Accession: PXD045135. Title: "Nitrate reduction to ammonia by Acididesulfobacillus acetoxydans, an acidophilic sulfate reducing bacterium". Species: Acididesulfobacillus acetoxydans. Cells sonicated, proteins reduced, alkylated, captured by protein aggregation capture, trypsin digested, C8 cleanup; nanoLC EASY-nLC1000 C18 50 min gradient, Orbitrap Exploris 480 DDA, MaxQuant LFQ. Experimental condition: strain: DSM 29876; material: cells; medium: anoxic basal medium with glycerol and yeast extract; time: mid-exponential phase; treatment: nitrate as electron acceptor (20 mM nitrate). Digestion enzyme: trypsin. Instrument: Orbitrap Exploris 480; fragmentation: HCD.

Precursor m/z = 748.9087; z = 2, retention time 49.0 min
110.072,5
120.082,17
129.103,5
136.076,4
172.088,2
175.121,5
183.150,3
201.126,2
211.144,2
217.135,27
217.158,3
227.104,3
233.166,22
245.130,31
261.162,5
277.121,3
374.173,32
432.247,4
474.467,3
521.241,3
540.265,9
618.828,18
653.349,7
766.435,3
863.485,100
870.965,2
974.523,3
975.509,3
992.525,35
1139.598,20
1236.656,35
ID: FLPFEPLLAMYR
How sure: 99%
Competing matches: none
Mods: none; Chemical formula: C74H109N15O16S; Error: +8.7 ppm; Bond coverage: 8 of 11; Organism: Acididesulfobacillus acetoxydans; Measured neutral mass: 1495.803 Da
Peak labels:
175.121	y1
540.265	y4
653.349	y5
766.435	y6
863.485	y7
432.247	y7^2
992.525	y8
1139.598	y9
1236.656	y10
618.828	y10^2
261.162	b2
974.523	y8-H2O
975.509	y8-NH3
233.166	a2
183.150	LP-CO internal
211.144	LP internal
217.135	PF-CO internal
227.104	EP internal
245.130	PF internal
277.121	FE internal
374.173	PFE internal
120.082	F immonium
136.076	Y immonium